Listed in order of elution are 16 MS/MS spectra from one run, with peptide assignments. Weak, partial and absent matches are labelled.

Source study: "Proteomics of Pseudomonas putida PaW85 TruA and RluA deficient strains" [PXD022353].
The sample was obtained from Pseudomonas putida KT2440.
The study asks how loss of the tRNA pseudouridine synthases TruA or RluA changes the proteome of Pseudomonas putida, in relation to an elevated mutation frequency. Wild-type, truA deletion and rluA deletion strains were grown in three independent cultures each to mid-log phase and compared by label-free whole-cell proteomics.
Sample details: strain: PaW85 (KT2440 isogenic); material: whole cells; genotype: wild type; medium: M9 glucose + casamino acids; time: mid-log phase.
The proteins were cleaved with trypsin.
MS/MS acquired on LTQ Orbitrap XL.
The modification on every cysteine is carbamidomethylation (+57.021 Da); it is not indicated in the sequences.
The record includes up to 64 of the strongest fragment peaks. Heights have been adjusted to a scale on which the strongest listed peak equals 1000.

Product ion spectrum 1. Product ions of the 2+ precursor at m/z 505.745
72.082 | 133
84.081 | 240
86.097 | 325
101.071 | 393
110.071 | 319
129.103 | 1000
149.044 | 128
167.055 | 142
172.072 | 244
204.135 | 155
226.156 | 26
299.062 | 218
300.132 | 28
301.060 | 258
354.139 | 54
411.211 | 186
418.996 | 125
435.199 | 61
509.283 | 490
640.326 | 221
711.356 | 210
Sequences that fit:
1. GNQAMPAHGK	very strong
Modified residues: none
Fragment ions:
84.081	immonium K-NH3
101.071	immonium Q
110.071	immonium H
129.103	y1-H2O
172.072	b2
204.135	y2
300.132	b3
354.139	b4-NH3
509.283	y5
640.326	y6
711.356	y7

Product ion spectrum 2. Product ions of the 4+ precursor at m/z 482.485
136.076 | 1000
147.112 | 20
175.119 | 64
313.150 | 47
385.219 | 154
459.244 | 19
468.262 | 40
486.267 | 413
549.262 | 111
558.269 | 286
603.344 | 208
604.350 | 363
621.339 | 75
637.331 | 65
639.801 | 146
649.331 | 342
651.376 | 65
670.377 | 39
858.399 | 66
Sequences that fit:
1. RIDTYYGSLDEHDKSK	strong
Modified residues: none
Fragment ions:
136.076	immonium Y
147.112	y1
385.219	b3
486.267	b4
549.262	y10-H2O++
558.269	y10++
621.339	a5
639.801	y11++
649.331	b5
858.399	y7

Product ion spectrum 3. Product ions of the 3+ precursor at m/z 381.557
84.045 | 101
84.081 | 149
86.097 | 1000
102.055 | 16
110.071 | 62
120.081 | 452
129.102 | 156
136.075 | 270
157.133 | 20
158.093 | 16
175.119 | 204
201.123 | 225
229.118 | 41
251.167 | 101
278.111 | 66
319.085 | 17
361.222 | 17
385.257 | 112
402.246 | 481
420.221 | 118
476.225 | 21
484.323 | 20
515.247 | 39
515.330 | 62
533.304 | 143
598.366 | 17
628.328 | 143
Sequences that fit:
1. KQEELLGAVR	strong
Modified residues: none
Fragment ions:
84.045	immonium E-H2O
84.081	immonium K-NH3
86.097	immonium L/I
102.055	immonium E
120.081	b2-H2O++
158.093	y1-NH3
175.119	y1
402.246	y4
515.247	b4
515.330	y5
628.328	b5

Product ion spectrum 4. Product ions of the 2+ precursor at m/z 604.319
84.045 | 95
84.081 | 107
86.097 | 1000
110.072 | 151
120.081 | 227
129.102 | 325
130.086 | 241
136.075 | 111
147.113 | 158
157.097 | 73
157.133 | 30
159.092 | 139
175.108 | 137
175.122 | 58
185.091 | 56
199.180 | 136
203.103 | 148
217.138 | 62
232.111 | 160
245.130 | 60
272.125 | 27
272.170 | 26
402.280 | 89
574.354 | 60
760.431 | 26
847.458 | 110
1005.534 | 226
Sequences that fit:
1. TTSASWASGIVK	strong
Modified residues: none
Fragment ions:
84.081	immonium K-NH3
86.097	immonium L/I
129.102	y1-H2O
130.086	y1-NH3
147.113	y1
159.092	immonium W
175.108	a2
185.091	b2-H2O
203.103	b2
272.125	b3-H2O
574.354	y6
760.431	y7
847.458	y8
1005.534	y10

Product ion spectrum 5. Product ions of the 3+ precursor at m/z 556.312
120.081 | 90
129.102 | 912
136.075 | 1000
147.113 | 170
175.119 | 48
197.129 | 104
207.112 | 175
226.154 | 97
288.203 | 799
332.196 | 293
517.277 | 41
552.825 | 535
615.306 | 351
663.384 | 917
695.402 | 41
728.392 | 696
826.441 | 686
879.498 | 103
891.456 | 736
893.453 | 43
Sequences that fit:
1. TRLEDLYLPYKQK	strong
Modified residues: none
Fragment ions:
129.102	y1-H2O
136.075	immonium Y
147.113	y1
332.196	y5++
517.277	int PYKQ
615.306	b5
663.384	y5
728.392	b6
891.456	b7

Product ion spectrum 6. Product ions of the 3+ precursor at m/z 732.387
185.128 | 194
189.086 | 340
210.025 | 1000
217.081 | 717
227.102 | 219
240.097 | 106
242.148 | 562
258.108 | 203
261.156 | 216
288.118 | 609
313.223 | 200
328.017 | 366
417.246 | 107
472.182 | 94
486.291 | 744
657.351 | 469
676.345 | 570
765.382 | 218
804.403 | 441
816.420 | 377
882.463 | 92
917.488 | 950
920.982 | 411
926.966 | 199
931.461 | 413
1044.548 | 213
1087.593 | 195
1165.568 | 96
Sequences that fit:
1. SEAIKQPAGPEGIIQMQGVNK	very strong
Modified residues: none
Fragment ions:
185.128	int AI
189.086	a2
217.081	b2
227.102	int PE
242.148	int IQ
261.156	y2
288.118	b3
313.223	int AIK
417.246	y4
657.351	b6
676.345	y6
804.403	y7
882.463	b9
917.488	y8
1087.593	y10
1165.568	b12

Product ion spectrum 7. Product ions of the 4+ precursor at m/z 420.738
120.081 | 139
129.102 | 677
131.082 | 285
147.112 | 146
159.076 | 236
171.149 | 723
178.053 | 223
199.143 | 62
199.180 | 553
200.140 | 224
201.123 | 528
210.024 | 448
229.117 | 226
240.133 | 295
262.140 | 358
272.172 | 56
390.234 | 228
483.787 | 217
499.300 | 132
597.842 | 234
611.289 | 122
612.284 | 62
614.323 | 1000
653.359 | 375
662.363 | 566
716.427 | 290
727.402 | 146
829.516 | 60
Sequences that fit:
1. GTVVELDHLAAAIKDK	very strong
Modified residues: none
Fragment ions:
129.102	y1-H2O
131.082	a2
147.112	y1
159.076	b2
240.133	b3-H2O
262.140	y2
390.234	y3
483.787	y9++
597.842	y11++
653.359	y12-H2O++
662.363	y12++
716.427	y7
829.516	y8

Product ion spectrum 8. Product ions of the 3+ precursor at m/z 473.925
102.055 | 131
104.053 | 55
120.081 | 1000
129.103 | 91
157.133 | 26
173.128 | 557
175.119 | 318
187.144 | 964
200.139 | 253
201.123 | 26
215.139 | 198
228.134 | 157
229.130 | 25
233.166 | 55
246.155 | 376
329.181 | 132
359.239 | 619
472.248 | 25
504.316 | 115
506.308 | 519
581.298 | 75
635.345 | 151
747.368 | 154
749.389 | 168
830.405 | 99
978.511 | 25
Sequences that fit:
1. TINLGTANEFIAR	weak
2. TLNLGTANEFIAR	weak
Fragment ions, assuming the first:
102.055	immonium E
120.081	immonium F
175.119	y1
187.144	a2
200.139	int IN-CO
215.139	b2
228.134	int IN
229.130	y2-NH3
246.155	y2
329.181	b3
359.239	y3
506.308	y4
635.345	y5
749.389	y6
978.511	y9

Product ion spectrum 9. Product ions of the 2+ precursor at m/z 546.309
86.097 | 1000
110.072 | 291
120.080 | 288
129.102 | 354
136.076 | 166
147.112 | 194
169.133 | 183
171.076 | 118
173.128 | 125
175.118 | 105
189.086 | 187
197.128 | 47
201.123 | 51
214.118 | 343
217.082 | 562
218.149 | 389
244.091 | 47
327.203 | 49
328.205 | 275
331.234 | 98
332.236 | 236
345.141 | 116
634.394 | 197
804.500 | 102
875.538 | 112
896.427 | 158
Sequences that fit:
1. TDAGLGFLVAK	very strong
Modified residues: none
Fragment ions:
86.097	immonium L/I
120.080	immonium F
129.102	y1-H2O
147.112	y1
189.086	a2
201.123	y2-NH3
217.082	b2
218.149	y2
244.091	int DAG
345.141	b4
634.394	y6
804.500	y8
875.538	y9

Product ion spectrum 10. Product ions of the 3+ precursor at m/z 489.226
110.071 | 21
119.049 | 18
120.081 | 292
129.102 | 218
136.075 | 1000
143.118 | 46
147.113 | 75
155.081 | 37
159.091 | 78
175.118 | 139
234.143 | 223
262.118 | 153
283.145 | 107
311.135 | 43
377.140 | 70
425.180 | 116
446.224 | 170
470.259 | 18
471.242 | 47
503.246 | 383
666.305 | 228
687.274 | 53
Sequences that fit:
1. YFNFDIYGPDSK	very strong
Modified residues: none
Fragment ions:
120.081	immonium F
129.102	y1-H2O
136.075	immonium Y
147.113	y1
155.081	int GP
234.143	y2
262.118	int FN
283.145	a2
311.135	b2
425.180	b3
446.224	y4
503.246	y5
666.305	y6
687.274	b5

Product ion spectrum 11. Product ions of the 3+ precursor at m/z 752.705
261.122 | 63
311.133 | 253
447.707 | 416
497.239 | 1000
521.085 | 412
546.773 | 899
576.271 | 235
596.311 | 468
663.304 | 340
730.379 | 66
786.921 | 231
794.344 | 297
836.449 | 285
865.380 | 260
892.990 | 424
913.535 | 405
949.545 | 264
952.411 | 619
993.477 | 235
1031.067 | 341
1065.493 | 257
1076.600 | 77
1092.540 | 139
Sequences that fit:
1. HREAGDDLVVVLSAMSGETNR	strong
Modified residues: none
Fragment ions:
447.707	b8++
497.239	b9++
546.773	b10++
576.271	y5
596.311	b11++
663.304	y6
794.344	y7
865.380	y8
952.411	y9
993.477	b9
1065.493	y10
1092.540	b10

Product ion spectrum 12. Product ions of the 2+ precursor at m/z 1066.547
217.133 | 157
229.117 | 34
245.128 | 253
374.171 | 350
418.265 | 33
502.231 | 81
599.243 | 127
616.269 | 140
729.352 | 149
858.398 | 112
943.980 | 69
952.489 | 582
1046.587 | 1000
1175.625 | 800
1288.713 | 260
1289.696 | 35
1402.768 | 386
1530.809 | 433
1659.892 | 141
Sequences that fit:
1. VEPFEGANIEPAALEFTGIK	strong
Modified residues: none
Fragment ions:
217.133	int PF-CO
229.117	b2
245.128	int PF
374.171	int EPF
418.265	y4
502.231	int PFEGA
616.269	int PFEGAN
943.980	y18-NH3++
952.489	y18++
1046.587	y10
1175.625	y11
1288.713	y12
1530.809	y15

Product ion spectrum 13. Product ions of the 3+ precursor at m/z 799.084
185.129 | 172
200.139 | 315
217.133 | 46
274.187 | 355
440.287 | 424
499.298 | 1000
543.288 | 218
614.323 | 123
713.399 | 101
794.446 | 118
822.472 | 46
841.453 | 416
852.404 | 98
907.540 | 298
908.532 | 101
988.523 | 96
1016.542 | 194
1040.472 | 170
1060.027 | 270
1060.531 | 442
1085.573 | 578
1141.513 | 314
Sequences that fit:
1. ALAADAPVLLMDEPFGAVDPINR	strong
Modified residues: none
Fragment ions:
185.129	b2
499.298	y4
543.288	y10++
614.323	y5
713.399	y6
822.472	b9
841.453	y8
988.523	y9
1085.573	y10

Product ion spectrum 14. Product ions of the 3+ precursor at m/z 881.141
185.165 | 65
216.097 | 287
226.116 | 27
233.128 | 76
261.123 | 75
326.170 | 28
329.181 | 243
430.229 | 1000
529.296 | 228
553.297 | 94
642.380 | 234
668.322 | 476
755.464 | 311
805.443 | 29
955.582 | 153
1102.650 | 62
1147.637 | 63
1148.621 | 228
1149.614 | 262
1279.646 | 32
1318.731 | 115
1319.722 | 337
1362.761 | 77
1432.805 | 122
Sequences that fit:
1. IVPLDQVDPQSSPYFSLIIVPGEK	strong
Modified residues: none
Fragment ions:
185.165	a2
216.097	int QS
226.116	int PQ
233.128	int PY-CO
261.123	int PY
326.170	int PLD
430.229	y4
529.296	y5
553.297	int PLDQV
642.380	y6
668.322	int PLDQVD
755.464	y7
955.582	y9
1102.650	y10
1279.646	b12
1362.761	y12

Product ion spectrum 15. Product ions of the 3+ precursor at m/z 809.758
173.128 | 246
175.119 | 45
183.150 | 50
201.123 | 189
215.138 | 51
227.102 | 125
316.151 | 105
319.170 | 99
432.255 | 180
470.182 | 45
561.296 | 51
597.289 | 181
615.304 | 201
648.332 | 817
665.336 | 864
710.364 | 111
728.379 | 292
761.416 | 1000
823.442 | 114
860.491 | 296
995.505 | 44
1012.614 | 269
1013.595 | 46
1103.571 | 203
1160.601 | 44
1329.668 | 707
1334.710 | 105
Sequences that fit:
1. SLDAEVILVSAPENEVLSELSGR	very strong
Modified residues: none
Fragment ions:
173.128	a2
175.119	y1
201.123	b2
227.102	int PE
316.151	b3
319.170	y3
432.255	y4
561.296	y5
597.289	b6-H2O
615.304	b6
648.332	y6
665.336	y12++
710.364	b7-H2O
728.379	b7
761.416	y7
860.491	y8
1103.571	y10
1329.668	y12

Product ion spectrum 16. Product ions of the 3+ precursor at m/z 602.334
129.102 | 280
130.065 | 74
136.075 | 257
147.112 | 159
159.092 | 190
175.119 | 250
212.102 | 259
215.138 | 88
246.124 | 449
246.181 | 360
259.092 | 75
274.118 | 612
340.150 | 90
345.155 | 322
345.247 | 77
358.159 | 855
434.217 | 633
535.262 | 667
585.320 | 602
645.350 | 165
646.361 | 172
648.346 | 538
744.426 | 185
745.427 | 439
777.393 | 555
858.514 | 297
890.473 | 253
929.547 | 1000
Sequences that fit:
1. ASALASTVTLLELTGMAR	strong
Modified residues: none
Fragment ions:
175.119	y1
212.102	b3-H2O
434.217	y4
535.262	y5
648.346	y6
777.393	y7
890.473	y8